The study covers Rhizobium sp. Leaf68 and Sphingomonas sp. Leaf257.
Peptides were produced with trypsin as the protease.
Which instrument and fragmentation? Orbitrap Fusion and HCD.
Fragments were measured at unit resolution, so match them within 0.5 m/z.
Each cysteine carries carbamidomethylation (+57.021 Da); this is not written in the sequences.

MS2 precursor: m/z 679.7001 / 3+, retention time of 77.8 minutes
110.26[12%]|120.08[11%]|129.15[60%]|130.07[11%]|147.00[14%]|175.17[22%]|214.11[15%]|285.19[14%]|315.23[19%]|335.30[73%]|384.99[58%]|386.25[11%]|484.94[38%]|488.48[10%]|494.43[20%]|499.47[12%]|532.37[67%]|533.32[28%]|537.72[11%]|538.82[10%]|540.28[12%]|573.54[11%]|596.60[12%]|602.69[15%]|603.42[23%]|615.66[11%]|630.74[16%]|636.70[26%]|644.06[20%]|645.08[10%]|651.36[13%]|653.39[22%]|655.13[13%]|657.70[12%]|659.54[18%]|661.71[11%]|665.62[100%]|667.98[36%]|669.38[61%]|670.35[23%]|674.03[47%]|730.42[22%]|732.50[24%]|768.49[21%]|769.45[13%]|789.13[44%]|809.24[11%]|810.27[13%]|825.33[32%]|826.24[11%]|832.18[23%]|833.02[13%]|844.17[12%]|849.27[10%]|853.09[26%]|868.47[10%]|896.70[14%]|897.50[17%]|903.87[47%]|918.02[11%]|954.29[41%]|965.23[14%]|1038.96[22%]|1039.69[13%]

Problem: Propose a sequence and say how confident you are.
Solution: [+43.0058]-STTQIRPIEAEVHFLPR
Confidence in the match: 0.85
Competing matches: something else, 0.15

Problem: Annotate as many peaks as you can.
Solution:
- 120.08: Imm-F
- 175.17: y1
- 214.11: b2-H2O
- 335.30: y5^2
- 384.99: y6^2
- 484.94: y8^2
- 532.37: y4
- 533.32: y4 13C
- 636.70: y16^3
- 651.36: y5-H2O
- 669.38: y5
- 670.35: y5 13C
- 674.03: parent-H2O^3
- 730.42: b6
- 732.50: y12^2
- 768.49: y6
- 769.45: y6 13C
- 789.13: y13^2
- 853.09: y14^2
- 897.50: y7
- 903.87: y15^2
- 954.29: y16^2

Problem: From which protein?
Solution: Polyribonucleotide nucleotidyltransferase (pnp, A0A147J6L8, Sphingomonas sanguinis), residues 319 to 335.